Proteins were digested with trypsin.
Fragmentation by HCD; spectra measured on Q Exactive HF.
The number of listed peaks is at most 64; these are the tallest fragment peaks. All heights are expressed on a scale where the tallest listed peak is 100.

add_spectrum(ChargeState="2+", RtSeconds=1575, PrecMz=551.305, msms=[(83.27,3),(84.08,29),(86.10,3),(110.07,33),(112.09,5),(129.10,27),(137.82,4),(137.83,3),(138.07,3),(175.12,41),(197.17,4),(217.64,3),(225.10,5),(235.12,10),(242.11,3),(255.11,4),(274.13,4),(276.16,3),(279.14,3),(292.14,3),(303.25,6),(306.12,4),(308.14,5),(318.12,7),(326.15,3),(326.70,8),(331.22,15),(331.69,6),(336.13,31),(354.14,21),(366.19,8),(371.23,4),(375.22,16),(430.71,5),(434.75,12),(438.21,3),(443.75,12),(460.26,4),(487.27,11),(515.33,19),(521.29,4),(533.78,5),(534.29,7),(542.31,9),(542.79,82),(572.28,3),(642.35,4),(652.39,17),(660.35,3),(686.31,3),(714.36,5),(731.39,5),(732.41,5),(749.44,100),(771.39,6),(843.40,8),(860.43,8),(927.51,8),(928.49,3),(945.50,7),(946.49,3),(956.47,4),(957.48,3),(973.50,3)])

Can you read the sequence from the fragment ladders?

The neutral mass calculated from the precursor m/z 551.305 and charge 2+ is 1100.595 Da.

Stepping through the y ions from the C-terminus, beginning from water plus a proton (19.018):
y1 175.12: +156.10 = R
y2 331.22: +156.10 = R
y3 460.26: +129.04 = E
y5 660.35: +200.09 = a gap that could be A + E
y6 731.39: +71.04 = A
y7 860.43: +129.04 = E
y8 973.50: +113.07 = L/I
From the final y ion to the full peptide (MH+): 128.10 = K

b ions: N-terminus first, starting mass one proton (1.007):
b? 371.23: +370.22 = a gap that this step does not resolve
b? 642.35: +271.12 = a gap that could be D + R
b? 771.39: +129.04 = E
b? 927.51: +156.12 = R
Final b -> MH+ less water: 156.08 = R

So far the sequence reads KLEA[200.09]ERR, with masses in place of the unread parts. Any L could be I.

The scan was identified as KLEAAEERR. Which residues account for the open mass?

200.09 = AE (calculated 200.080)
The peptide's calculated mass is 1100.594 Da.

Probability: 99%
Assigned peaks: 175.12 (y1), 331.22 (y2), 460.26 (y3), 660.35 (y5), 731.39 (y6), 366.19 (y6++), 860.43 (y7), 430.71 (y7++), 973.50 (y8), 487.27 (y8++), 371.23 (b3), 642.35 (b6), 771.39 (b7), 927.51 (b8), 572.28 (y4-NH3), 714.36 (y6-NH3), 843.40 (y7-NH3), 956.47 (y8-NH3), 542.31 (precursor-H2O++), 542.79 (precursor-NH3++), 84.08 (imm. K-NH3), 86.10 (imm. L/I), 112.09 (imm. R-NH3)